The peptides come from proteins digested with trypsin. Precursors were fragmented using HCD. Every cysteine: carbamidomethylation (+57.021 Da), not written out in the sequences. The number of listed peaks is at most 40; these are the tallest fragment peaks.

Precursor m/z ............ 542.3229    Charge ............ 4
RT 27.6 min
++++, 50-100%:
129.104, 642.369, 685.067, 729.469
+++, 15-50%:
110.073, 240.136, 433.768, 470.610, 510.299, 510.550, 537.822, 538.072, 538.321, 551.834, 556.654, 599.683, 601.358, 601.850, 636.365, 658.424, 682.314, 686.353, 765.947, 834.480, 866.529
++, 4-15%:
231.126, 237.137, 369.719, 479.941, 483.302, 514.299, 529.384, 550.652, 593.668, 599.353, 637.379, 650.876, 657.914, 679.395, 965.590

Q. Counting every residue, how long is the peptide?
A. It has 18 residues.

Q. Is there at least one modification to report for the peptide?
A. No, there is none to report.

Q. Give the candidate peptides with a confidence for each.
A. LKEKHSELVHVHAELLRK
How sure: confident

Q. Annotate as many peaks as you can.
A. 110.07 Imm-H, 129.10 y1-H2O, 237.14 internal VH, 433.77 y7(2+), 479.94 b12(3+), 483.30 y8(2+), 529.38 y4, 537.82 p-H2O(4+), 538.07 p-NH3(4+), 538.32 p-NH3(4+) isotope, 551.83 y9(2+), 556.65 y14(3+), 599.35 y15(3+), 599.68 y15(3+) isotope, 642.37 y16(3+), 650.88 b11(2+), 657.91 y11(2+), 658.42 y5, 685.07 y17(3+), 729.47 y6, 765.95 y13(2+), 834.48 y14(2+), 866.53 y7, 965.59 y8

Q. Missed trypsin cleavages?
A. The count is 3, after K2, K4 and R17.